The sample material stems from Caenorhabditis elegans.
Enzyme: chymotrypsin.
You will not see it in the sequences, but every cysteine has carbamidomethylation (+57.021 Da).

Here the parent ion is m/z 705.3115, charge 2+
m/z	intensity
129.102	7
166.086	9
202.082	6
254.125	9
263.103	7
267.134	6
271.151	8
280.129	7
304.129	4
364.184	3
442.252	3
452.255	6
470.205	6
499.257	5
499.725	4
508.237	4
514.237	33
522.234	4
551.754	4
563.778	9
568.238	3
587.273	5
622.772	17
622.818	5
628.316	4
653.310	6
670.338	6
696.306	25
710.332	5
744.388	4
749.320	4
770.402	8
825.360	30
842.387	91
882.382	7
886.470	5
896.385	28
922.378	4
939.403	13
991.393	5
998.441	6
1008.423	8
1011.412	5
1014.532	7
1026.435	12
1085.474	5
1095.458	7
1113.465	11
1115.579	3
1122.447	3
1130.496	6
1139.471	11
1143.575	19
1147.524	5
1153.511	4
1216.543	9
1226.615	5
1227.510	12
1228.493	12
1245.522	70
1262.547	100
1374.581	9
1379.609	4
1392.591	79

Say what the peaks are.
166.086 is y1, 280.129 is y2, 568.238 is y6, 896.385 is y9, 1011.412 is y10, 1139.471 is y11, 271.151 is b2, 514.237 is b4, 670.338 is b5, 364.184 is b6++, 842.387 is b7, 522.234 is b10++, 1130.496 is b11, 622.772 is b12++, 263.103 is y2-NH3, 1122.447 is y11-NH3, 254.125 is b2-NH3, 653.310 is b5-NH3, 710.332 is b6-NH3, 825.360 is b7-NH3, 882.382 is b8-NH3, 939.403 is b9-NH3, 470.205 is b9-NH3++, 1026.435 is b10-NH3, 1113.465 is b11-NH3, 1227.510 is b12-NH3, 696.306 is p-H2O++, 202.082 is internal-SN

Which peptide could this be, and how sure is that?
1. NRQDRGDGGSSNF (99%)